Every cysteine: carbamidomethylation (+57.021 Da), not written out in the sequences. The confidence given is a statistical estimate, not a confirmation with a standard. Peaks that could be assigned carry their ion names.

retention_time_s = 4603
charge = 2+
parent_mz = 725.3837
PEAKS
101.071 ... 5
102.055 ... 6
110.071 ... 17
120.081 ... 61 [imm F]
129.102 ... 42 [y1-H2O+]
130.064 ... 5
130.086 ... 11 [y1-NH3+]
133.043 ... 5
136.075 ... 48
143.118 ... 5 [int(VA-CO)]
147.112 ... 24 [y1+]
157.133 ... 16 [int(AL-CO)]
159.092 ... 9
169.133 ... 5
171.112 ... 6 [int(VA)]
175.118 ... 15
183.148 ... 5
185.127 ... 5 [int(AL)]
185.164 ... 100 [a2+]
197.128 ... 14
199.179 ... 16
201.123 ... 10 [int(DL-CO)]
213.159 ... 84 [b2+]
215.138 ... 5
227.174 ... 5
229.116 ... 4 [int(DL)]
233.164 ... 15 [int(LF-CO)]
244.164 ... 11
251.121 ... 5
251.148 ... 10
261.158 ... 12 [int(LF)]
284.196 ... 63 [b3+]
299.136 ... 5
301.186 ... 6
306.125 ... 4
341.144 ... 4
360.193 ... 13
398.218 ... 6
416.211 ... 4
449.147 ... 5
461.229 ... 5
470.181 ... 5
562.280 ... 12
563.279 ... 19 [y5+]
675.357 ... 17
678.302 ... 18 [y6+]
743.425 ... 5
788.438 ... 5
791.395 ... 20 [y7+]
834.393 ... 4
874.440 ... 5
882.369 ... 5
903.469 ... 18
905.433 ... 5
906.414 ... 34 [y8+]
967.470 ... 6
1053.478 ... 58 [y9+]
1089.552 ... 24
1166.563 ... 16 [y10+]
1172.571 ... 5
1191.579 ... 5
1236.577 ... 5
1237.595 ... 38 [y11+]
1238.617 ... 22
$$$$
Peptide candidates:
- LVALFDLDNSNTK (confidence 99%)
Modifications: none; Formula: C64H104N16O22; Bond coverage: 8 of 12; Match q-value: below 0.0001; Organism: Nasonia vitripennis; Measured neutral mass: 1448.753 Da; Order taken from the database: L1-V2, N9-T12
Probable co-eluting peptide: LVM(+15.99)WDILTGQEK [z=2] - b3+ 360.193, y5+ 562.280, y8+ 903.469, y9+ 1089.552

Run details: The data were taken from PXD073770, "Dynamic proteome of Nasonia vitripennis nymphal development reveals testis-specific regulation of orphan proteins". This one is from Nasonia vitripennis. Digested with trypsin. Source instrument: Q Exactive HF.